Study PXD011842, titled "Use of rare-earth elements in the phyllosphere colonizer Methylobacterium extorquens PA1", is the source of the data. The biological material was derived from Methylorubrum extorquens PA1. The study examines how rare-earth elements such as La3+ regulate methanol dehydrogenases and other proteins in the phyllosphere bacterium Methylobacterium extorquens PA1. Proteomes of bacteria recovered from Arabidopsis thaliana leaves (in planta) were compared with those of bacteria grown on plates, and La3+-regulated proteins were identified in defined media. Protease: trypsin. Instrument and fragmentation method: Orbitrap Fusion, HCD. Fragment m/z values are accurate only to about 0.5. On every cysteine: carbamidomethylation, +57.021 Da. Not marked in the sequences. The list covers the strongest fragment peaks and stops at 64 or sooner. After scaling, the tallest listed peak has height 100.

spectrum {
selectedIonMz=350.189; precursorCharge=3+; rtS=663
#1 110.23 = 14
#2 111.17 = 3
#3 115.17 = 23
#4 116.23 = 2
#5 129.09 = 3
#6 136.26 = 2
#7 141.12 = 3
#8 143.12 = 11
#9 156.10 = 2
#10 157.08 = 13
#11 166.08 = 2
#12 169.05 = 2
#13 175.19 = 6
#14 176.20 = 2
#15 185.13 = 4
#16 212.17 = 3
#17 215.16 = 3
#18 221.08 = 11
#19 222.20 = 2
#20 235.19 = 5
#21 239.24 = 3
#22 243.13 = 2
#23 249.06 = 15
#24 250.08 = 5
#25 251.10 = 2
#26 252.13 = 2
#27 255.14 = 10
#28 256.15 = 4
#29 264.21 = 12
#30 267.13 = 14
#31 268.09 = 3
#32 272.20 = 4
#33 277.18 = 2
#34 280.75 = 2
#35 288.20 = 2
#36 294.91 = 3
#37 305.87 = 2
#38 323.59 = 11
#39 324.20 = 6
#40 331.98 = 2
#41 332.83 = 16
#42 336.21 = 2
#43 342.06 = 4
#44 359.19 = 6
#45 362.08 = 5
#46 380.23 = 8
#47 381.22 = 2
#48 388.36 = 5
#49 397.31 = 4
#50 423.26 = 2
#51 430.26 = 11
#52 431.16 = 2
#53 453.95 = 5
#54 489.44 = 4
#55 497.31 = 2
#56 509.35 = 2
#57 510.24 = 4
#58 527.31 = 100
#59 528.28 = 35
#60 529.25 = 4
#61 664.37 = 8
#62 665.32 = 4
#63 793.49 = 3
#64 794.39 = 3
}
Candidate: AAIEHPASPR
Chance of being right: 0.99
Close rivals: none
Matched intensity: 63% | Backbone bonds with an ion: 9 of 9 | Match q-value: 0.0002 | Organism: Methylorubrum extorquens | Measured neutral mass: 1047.545 Da | Residues the ladder does not order: none
Assignments:
| m/z | ion |
|---|---|
| 175.19 | y1 |
| 272.20 | y2 |
| 359.19 | y3 |
| 430.26 | y4 |
| 527.31 | y5 |
| 264.21 | y5++ |
| 664.37 | y6 |
| 332.83 | y6++ |
| 793.49 | y7 |
| 397.31 | y7++ |
| 453.95 | y8++ |
| 489.44 | y9++ |
| 143.12 | b2 |
| 157.08 | y1-H2O |
| 115.17 | a2 |
| 255.14 | y2-NH3 or y5-H2O++ |
| 110.23 | imm(H) |
| 431.16 | y4 13C |
| 528.28 | y5 13C |
| 665.32 | y6 13C |